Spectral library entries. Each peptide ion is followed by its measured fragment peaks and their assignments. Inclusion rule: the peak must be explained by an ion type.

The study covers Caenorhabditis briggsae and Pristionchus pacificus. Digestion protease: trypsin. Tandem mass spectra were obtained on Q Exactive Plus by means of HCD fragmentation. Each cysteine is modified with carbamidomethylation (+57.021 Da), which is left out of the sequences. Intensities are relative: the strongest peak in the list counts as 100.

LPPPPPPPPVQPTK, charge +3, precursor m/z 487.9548
183.149 15 a2
195.113 11 int(PP)
197.129 6 int(PV)
211.144 14 b2
308.198 7 b3
325.188 9 int(PVQ)
345.213 24 y3
383.727 15 y7(2+)
389.219 10 int(PPPP)
405.250 60 b4
422.239 12 int(PPVQ)
432.252 10 y8(2+)
456.246 8 y4-NH3
473.276 7 y4
474.308 7 a5
480.779 10 y9(2+)
502.303 100 b5
529.308 12 y10(2+)
577.830 10 y11(2+)
599.355 31 b6
626.356 8 y12(2+)
669.393 65 y6
766.446 90 y7
863.500 32 y8
960.553 6 y9
Confidence in the match: firm